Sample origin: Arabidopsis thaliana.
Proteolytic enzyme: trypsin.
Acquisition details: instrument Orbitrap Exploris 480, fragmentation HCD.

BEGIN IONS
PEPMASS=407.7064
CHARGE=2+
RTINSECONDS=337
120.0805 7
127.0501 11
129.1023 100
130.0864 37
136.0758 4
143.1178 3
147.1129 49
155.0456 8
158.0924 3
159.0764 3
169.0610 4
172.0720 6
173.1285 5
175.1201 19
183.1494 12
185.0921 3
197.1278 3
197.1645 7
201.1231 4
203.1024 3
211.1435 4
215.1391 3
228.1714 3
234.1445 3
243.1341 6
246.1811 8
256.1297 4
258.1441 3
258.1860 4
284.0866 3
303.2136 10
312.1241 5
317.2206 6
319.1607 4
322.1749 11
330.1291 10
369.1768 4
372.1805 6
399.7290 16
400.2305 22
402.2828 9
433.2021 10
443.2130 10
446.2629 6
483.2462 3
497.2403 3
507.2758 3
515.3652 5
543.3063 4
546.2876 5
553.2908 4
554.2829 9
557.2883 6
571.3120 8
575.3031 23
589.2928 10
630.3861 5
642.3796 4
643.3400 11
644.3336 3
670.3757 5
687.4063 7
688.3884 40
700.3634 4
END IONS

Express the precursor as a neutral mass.
Result 813.398 Da; calc: (m/z − 1.00728) × 2.

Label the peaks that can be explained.
- 129.1023: y1-H2O
- 130.0864: y1-NH3
- 147.1129: y1
- 155.0456: b2-NH3
- 172.0720: b2
- 319.1607: y3
- 322.1749: y6++
- 433.2021: y4
- 546.2876: y5
- 643.3400: y6

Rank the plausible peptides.
GNPINGDK - 98%

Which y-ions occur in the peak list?
y1, y3, y4, y5 and y6.

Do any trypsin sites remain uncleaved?
Count: 0.

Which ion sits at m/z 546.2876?
Assignment for m/z 546.2876: y5, i.e. the last 5 residues (INGDK), charge 1+.

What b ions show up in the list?
b2.